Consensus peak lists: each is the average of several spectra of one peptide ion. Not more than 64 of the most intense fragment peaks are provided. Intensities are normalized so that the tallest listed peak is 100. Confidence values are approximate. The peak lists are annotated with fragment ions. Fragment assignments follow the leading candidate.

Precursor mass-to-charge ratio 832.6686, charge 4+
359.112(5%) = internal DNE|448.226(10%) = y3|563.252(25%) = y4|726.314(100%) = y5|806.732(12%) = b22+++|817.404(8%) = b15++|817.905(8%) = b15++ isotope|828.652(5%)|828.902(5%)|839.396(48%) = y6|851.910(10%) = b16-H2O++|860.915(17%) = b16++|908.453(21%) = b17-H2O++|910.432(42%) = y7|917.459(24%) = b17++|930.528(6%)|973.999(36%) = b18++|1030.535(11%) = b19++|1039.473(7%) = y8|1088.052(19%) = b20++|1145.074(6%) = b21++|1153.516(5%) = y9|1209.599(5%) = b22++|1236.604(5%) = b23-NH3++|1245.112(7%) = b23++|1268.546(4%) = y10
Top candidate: NSVLSTHSLLEHTDVSILLDNEAIYDIC[Carbamidomethyl]R
Match probability: 0.90
Chemical formula: C143H231N39O50S
Calculated monoisotopic mass: 3326.6453 Da
Cleavages seen: 12 of 28
Protein's organism: Zea mays
Order taken from the database: N1-V15, I27-R29

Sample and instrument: The sample derives from Zea mays. Fragmented using CID.